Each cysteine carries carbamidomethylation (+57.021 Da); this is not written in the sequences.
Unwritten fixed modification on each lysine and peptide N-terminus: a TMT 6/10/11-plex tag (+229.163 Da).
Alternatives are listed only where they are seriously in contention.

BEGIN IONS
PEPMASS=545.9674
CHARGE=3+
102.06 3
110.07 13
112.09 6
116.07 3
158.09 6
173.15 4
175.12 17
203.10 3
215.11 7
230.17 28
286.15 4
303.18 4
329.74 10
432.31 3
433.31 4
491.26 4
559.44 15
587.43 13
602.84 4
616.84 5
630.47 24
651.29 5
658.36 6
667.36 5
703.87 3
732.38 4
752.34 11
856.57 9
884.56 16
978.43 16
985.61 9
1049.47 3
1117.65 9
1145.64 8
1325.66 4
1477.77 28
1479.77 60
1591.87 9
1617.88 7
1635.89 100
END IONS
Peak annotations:
ion	m/z
parent	1635.89
whole tag	230.17
a2	630.47
y1	175.12
y9	978.43
b4	884.56
a1	559.44
b1	587.43
y7	752.34
b2++	329.74
a4	856.57
a6	1117.65
b5	985.61
b6	1145.64
y2-NH3	215.11
y1-NH3	158.09
b8-H2O++	658.36
imm. R-NH3	112.09
b7++	616.84
b8++	667.36
y6	651.29
y5	491.26
y3	303.18
y3-NH3	286.15
y10	1049.47
imm. E	102.06
Candidates, best first:
- KAPETCSTAGR, 0.99
Molecular formula: C62[13C]8H120N18[15N]2O22S; Calculated mass: 1634.8816 Da; Precursor error: -0.7 ppm; Backbone bonds with an ion: 8 of 10; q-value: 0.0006; Source protein: Testis-specific Y-encoded-like protein 5 (TSPYL5, Q86VY4); Location: 148-158

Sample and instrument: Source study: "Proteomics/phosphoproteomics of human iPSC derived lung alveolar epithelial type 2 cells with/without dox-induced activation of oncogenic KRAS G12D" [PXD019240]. Organism(s): Homo sapiens. The sample: strain: iPSC line with NKX2-1 GFP and SFTPC tdTomato reporters; material: iPSC-derived alveolar epithelial type 2 cells; genotype: doxycycline-inducible KRAS G12D in AAVS1; extract: whole proteome; tmt mix: doxycycline vs vehicle. Digest: trypsin. The experiment used Q Exactive HF-X as its mass spectrometer. Note that fragments of known charge are reported as if singly charged.